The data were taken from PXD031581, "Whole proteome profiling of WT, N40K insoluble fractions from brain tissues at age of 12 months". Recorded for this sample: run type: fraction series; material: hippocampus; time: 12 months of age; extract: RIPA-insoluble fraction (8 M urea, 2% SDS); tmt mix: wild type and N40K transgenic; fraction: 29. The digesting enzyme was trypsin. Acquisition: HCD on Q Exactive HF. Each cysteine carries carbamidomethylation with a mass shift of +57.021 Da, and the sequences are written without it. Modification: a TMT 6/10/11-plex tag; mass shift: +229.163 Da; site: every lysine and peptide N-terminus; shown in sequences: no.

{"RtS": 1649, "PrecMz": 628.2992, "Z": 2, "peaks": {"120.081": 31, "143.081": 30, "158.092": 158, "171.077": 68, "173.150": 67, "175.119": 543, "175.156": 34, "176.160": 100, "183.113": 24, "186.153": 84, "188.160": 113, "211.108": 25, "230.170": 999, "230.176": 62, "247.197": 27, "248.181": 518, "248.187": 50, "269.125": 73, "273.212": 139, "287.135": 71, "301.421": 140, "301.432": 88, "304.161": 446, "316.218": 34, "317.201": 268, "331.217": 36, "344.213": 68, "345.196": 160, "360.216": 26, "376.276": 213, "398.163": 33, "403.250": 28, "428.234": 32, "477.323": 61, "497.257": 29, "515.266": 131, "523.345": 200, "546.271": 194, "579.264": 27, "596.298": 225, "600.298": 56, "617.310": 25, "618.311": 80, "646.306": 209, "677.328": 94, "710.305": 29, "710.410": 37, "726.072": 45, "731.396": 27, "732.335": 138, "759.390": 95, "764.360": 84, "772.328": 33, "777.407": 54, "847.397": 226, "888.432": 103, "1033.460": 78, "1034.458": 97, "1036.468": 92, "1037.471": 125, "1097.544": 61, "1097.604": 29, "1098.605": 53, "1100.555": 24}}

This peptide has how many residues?
It has 8 residues.

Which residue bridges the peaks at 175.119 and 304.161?
The spacing of 129.042 matches glutamate (E), whose residue mass is 129.043.

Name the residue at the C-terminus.
R, arginine.

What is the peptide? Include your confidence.
DM[+15.9949]SMLEER
Estimated probability: 0.99

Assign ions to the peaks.
158.092 (y1-NH3), 175.119 (y1), 230.170 (cleaved tag), 287.135 (y2-NH3), 304.161 (y2), 317.201 (a1), 345.196 (b1), 428.234 (b2-CH4SO), 515.266 (b3-CH4SO), 579.264 (b3), 596.298 (p-CH4SO 2+), 646.306 (b4-CH4SO), 677.328 (y5), 710.305 (b4), 759.390 (b5-CH4SO), 764.360 (y6), 847.397 (y7-CH4SO), 888.432 (b6-CH4SO)

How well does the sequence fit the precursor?
From the calculated m/z, 628.2966, an error of +4.1 ppm follows.

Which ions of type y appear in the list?
y1, y2, y5 and y6.

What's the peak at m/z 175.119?
The annotation at m/z 175.119 is y1, which stands for the last residue (R), charge 1+.

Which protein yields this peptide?
Cytoskeleton-associated protein 5 (Ckap5, A2AGT5), residues 1412 to 1419.